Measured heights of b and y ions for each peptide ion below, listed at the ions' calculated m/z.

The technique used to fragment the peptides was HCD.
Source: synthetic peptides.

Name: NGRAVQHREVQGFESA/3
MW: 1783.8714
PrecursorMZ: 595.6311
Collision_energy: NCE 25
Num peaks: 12
177.0870 36 y2+
306.1296 5 y3+
382.2015 1 b7++
460.2521 1 b8++
510.2195 1 y5+
524.7734 2 b9++
574.3076 8 b10++
638.3369 21 b11++
666.8476 28 b12++
740.3818 49 b13++
804.9031 100 b14++
848.4191 8 b15++

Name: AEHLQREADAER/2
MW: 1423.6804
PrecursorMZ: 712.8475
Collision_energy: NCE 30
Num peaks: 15
175.1190 35 y1+
338.1459 12 b3+
375.1987 100 y3+
451.2299 7 b4+
525.7518 3 b9++
561.2627 11 y5+
561.2703 11 b10++
612.8076 79 y10++
625.7916 6 b11++
690.3053 3 y6+
735.3896 3 b6+
864.4323 8 b7+
1050.4963 90 b9+
1121.5334 2 b10+
1250.5760 30 b11+

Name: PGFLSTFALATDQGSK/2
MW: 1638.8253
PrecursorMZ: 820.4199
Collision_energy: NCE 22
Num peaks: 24
147.1128 7 y1+
155.0815 6 b2+
291.1663 6 y3+
302.1499 25 b3+
415.2340 29 b4+
419.2249 21 y4+
502.2660 18 b5+
519.2667 14 y10++
534.2518 7 y5+
603.3137 11 b6+
635.2995 27 y6+
706.3366 42 y7+
743.3828 6 y14++
750.3821 16 b7+
821.4192 100 b8+
890.4578 32 y9+
934.5033 20 b9+
1005.5404 12 b10+
1037.5262 23 y10+
1106.5880 4 b11+
1138.5739 20 y11+
1221.6150 9 b12+
1225.6060 26 y12+
1338.6899 8 y13+

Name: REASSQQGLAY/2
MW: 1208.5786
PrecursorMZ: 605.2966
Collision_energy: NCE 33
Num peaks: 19
182.0812 54 y1+
253.1183 42 y2+
286.1510 2 b2+
330.1590 7 b6++
357.1881 5 b3+
366.2024 1 y3+
394.1883 16 b7++
422.6990 66 b8++
444.2201 8 b4+
479.2411 5 b9++
514.7596 2 b10++
531.2521 9 b5+
551.2824 1 y5+
659.3107 28 b6+
787.3693 17 b7+
844.3907 100 b8+
853.4050 1 y8+
957.4749 41 b9+
1028.5120 14 b10+

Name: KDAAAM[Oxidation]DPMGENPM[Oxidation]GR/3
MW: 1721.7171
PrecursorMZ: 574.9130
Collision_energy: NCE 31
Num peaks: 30
175.1190 1 y1+
232.1404 8 y2+
238.6179 20 y4++
244.1292 7 b2+
295.6394 3 y5++
302.6416 10 b6++
315.1663 7 b3+
360.1551 13 b7++
360.1607 13 y6++
379.1758 2 y3+
386.2034 7 b4+
388.6714 2 y7++
408.6815 24 b8++
457.2405 20 b5+
476.2286 62 y4+
502.7124 26 b10++
502.7180 26 y9++
567.2337 2 b11++
590.2715 34 y5+
604.2759 14 b6+
719.3029 100 b7+
719.3141 100 y6+
776.3356 77 y7+
816.3557 13 b8+
907.3760 14 y8+
947.3961 17 b9+
1004.4176 18 b10+
1004.4288 18 y9+
1133.4602 7 b11+
1247.5031 2 b12+

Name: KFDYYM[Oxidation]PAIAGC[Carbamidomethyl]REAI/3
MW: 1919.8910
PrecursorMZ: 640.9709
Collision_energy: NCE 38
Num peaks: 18
132.1019 16 y1+
203.1390 2 y2+
276.1707 4 b2+
359.1658 3 b5++
391.1976 10 b3+
432.6835 17 b6++
488.2827 8 y4+
554.2609 50 b4+
637.2997 4 b11++
648.3134 9 y5+
705.3348 45 y6+
717.3151 81 b12++
717.3243 81 b5+
776.3719 100 y7+
864.3597 30 b6+
889.4560 54 y8+
960.4931 10 y9+
1057.5459 19 y10+

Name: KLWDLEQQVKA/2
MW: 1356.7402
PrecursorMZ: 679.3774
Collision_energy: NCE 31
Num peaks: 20
218.1499 68 y2+
242.1863 30 b2+
317.2183 11 y3+
393.2133 5 b6++
428.2656 26 b3+
445.2769 9 y4+
457.2425 8 b7++
521.2719 6 b8++
543.2925 21 b4+
573.3355 16 y5+
656.3766 18 b5+
702.3781 15 y6+
785.4192 27 b6+
815.4622 27 y7+
913.4778 33 b7+
930.4891 50 y8+
1041.5364 50 b8+
1116.5684 100 y9+
1140.6047 48 b9+
1229.6525 40 y10+

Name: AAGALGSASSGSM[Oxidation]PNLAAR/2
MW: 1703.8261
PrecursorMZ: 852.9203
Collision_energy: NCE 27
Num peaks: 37
143.0815 2 b2+
175.1190 11 y1+
200.1030 18 b3+
246.1561 17 y2+
271.1401 58 b4+
317.1932 21 y3+
384.2242 32 b5+
430.2773 5 y4+
441.2456 14 b6+
528.2776 15 b7+
589.2852 2 y12++
599.3148 16 b8+
632.8011 3 y13++
641.3729 74 y6+
661.3119 8 y14++
686.3468 9 b9+
717.8539 24 y15++
753.3725 3 y16++
773.3788 6 b10+
781.8832 11 y17++
788.4083 12 y7+
817.4017 2 y18++
830.4003 4 b11+
875.4404 16 y8+
917.4323 4 b12+
932.4619 44 y9+
1019.4938 49 y10+
1064.4677 10 b13+
1106.5259 88 y11+
1177.5630 45 y12+
1264.5950 33 y13+
1275.5634 2 b15+
1321.6165 100 y14+
1388.6475 7 b16+
1434.7006 17 y15+
1459.6846 3 b17+
1530.7217 2 b18+

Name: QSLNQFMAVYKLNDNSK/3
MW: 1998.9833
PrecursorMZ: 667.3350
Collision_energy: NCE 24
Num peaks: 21
147.1128 3 y1+
216.0979 17 b2+
329.1819 5 b3+
348.1878 17 y3+
409.7220 4 y7++
443.2249 10 b4+
491.2536 23 y8++
540.7878 18 y9++
571.2834 3 b5+
576.3064 45 y10++
577.2576 6 y5+
641.8267 60 y11++
690.3417 14 y6+
715.3608 100 y12++
779.3901 58 y13++
818.4366 11 y7+
826.9087 4 b14++
836.4116 67 y14++
892.9536 44 y15++
936.4697 19 y16++
981.5000 18 y8+

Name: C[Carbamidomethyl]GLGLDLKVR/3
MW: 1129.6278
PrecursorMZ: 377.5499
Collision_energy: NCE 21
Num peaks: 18
175.1190 4 y1+
201.6448 3 y3++
218.0594 14 b2+
258.1868 100 y4++
274.1874 16 y2+
315.7003 9 y5++
331.1435 13 b3+
388.1649 5 b4+
400.7531 94 y7++
402.2823 19 y3+
457.2951 46 y8++
485.8058 60 y9++
501.2490 3 b5+
515.3664 8 y4+
616.2759 19 b6+
630.3933 11 y5+
743.4774 1 y6+
800.4988 6 y7+

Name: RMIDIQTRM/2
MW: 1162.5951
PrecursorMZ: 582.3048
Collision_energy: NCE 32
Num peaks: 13
150.0583 41 y1+
268.1365 3 y4++
401.2329 3 b3+
507.7793 15 b8++
516.2599 63 b4+
535.2657 4 y4+
629.3439 10 b5+
648.3497 100 y5+
757.4025 16 b6+
763.3767 10 y6+
858.4502 6 b7+
876.4608 17 y7+
1007.5012 15 y8+